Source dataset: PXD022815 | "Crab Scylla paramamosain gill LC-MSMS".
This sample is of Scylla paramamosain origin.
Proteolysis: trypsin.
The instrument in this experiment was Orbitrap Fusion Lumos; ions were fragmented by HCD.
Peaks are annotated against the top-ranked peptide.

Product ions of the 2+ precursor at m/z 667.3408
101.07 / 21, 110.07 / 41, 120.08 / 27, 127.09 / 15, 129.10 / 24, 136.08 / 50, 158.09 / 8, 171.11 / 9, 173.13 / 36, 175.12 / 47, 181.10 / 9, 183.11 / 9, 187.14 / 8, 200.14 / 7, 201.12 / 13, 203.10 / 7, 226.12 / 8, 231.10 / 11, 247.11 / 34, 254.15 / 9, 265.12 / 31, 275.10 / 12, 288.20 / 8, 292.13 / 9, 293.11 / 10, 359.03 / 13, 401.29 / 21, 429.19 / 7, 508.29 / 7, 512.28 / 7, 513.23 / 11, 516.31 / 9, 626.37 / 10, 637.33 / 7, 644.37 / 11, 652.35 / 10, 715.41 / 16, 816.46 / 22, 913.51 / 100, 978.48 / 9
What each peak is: y8 = 913.51, Y immonium = 136.08, y1 = 175.12, a2 = 265.12, y7 = 816.46, Q immonium = 101.07, y3 = 401.29, y6 = 715.41, b2-H2O = 275.10, internal-PTAQD = 513.23, y5 = 644.37, b2 = 293.11, y4 = 516.31, internal-YQ = 292.13, y1-NH3 = 158.09, y2 = 288.20, internal-QP = 226.12, y9-H2O++ = 512.28
Proposed peptide: EYQPTAQDILR 0.99
Modifications: none
Elemental formula: C58H92N16O20
Calculated mass: 1332.6674 Da
Error: -0.2 ppm
Cleavages seen: 9 of 10
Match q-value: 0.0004